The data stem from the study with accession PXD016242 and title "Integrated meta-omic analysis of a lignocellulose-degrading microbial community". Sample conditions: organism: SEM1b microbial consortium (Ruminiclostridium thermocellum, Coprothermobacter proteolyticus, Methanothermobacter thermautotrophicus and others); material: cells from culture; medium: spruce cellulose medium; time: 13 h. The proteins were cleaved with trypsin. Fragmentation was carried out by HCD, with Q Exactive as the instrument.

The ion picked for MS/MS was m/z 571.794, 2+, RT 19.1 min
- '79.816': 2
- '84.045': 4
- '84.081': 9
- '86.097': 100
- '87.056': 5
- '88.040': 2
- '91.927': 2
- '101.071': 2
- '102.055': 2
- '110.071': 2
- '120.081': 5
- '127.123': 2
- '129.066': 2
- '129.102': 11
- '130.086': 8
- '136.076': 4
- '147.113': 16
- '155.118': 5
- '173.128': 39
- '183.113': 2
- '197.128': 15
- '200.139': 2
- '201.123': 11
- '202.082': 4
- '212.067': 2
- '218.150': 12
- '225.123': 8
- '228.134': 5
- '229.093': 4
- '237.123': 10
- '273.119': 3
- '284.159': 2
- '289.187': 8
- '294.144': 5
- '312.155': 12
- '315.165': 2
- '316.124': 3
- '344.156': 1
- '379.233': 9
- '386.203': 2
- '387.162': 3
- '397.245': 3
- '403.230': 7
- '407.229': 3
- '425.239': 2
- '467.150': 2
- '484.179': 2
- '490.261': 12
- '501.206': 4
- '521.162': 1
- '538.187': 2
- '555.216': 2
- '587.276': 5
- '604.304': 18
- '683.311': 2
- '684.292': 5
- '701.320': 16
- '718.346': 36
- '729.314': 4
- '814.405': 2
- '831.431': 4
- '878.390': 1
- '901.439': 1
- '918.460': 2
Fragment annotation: y1 = 147.113, y2 = 218.150, y3 = 289.187, y4 = 403.230, y5 = 490.261, y6 = 604.304, y7 = 718.346, y8 = 831.431, y9 = 918.460, b2 = 225.123, b3 = 312.155, b4 = 425.239, y1-H2O = 129.102, y1-NH3 = 130.086, y2-H2O = 200.139, y2-NH3 = 201.123, y4-NH3 = 386.203, y5-NH3^2 = 237.123, y6-NH3 = 587.276, y7-NH3 = 701.320, y8-NH3 = 814.405, y9-NH3 = 901.439, b3-H2O = 294.144, b4-H2O = 407.229, a1 = 84.045, a2 = 197.128, a3 = 284.159, a4 = 397.245, NS internal = 202.082, LN internal = 228.134, NN internal = 229.093, SNA internal = 273.119, SLN internal = 315.165, NNS internal = 316.124, SNAA internal = 344.156, NSNA internal = 387.162, imm(K-NH3) = 84.081, imm(L/I) = 86.097, imm(N) = 87.056, imm(Q) = 101.071
Hits:
- [Gln->pyro-Glu]-QLSLNNSNAAK (99%)
Modified residues: cyclisation to pyroglutamate on the N-terminus | Elemental formula: C47H79N15O18 | Calculated monoisotopic mass: 1141.5728 Da | Intensity explained: 78% | Cleavages seen: 9 of 10 | Source protein: Flagellin (fla, L7VMT1) | Location: 15-25 | Species: Thermoclostridium stercorarium | Precursor neutral mass: 1141.573 Da